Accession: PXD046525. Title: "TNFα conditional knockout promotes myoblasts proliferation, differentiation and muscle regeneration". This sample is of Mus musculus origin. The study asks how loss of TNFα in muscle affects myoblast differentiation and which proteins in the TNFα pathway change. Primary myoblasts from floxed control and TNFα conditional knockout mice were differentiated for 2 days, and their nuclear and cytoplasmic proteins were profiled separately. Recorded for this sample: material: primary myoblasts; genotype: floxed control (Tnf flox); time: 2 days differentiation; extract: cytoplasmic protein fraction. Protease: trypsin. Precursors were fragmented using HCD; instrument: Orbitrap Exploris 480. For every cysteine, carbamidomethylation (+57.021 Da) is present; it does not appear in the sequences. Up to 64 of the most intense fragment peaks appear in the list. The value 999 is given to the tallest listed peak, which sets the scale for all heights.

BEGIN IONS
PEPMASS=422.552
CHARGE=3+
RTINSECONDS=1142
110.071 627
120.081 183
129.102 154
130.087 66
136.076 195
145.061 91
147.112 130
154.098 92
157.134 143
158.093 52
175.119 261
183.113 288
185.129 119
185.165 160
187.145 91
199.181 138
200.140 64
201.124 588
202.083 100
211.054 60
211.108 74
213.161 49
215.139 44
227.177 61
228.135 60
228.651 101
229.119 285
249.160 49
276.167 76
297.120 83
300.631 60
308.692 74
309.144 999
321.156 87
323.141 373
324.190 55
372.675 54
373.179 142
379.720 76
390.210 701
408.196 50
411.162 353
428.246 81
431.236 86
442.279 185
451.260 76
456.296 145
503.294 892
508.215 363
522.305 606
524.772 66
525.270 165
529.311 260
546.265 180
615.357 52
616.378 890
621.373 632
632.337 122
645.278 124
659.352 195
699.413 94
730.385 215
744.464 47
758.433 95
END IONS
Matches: {"QAD[Dehydrated]NPHVALYR": 0.85}
Formula: C56H84N18O16 | Monoisotopic mass: 1264.6313 Da | Explained intensity: 33% | Organism: Mus musculus | Measured neutral mass: 1264.634 Da
Explained peaks: y1 = 175.119 | y4 = 522.305 | y5 = 621.373 | y6 = 758.433 | y6^2 = 379.720 | y7^2 = 428.246 | b3 = 297.120 | b4 = 411.162 | b5 = 508.215 | b6 = 645.278 | b6^2 = 323.141 | b7^2 = 372.675 | b8^2 = 408.196 | b10^2 = 546.265 | y1-NH3 = 158.093 | y2-NH3 = 321.156 | y9-H2O^2 = 524.772 | imm(H) = 110.071 | imm(Y) = 136.076